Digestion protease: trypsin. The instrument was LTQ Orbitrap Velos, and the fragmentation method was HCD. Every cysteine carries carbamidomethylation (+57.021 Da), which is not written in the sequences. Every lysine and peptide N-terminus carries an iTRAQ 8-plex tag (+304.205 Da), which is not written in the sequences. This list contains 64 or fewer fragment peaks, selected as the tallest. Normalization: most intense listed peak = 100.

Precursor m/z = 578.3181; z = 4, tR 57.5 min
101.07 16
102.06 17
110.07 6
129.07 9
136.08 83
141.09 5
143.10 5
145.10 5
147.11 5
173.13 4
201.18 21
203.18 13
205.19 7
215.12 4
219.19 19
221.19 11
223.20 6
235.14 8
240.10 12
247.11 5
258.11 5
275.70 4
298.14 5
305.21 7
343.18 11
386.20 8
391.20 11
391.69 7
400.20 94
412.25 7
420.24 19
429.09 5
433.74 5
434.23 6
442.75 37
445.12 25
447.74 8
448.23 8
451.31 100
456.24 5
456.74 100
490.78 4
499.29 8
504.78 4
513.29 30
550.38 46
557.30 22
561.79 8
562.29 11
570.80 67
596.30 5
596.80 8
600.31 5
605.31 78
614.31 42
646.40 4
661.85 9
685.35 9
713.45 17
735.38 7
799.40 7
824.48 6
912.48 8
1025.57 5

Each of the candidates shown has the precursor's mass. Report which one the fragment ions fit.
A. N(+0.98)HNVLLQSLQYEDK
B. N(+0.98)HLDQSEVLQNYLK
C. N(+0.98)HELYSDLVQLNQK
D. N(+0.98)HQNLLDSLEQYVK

N(+0.98)HQNLLDSLEQYVK (D).

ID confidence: secure, 99%
Peak annotations: 101.07 is immonium Q, 102.06 is immonium E, 110.07 is immonium H, 136.08 is immonium Y, 240.10 is int. EQ-H2O, 258.11 is int. EQ, 275.70 is y2^2+, 305.21 is cleaved tag, 343.18 is b3^2+, 391.20 is b4-H2O^2+, 391.69 is b4-NH3^2+, 400.20 is b4^2+, 420.24 is b1, 447.74 is b5-H2O^2+, 448.23 is b5-NH3^2+, 451.31 is y1, 456.24 is int. NLLD, 456.74 is b5^2+, 504.78 is b6-NH3^2+, 513.29 is b6^2+, 550.38 is y2, 557.30 is b2, 561.79 is b7-H2O^2+, 562.29 is b7-NH3^2+, 570.80 is b7^2+, 605.31 is b8-H2O^2+, 614.31 is b8^2+, 661.85 is b9-H2O^2+, 685.35 is b3, 713.45 is y3, 735.38 is b10^2+, 799.40 is b4, 824.48 is y4-NH3, 912.48 is b5, 1025.57 is b6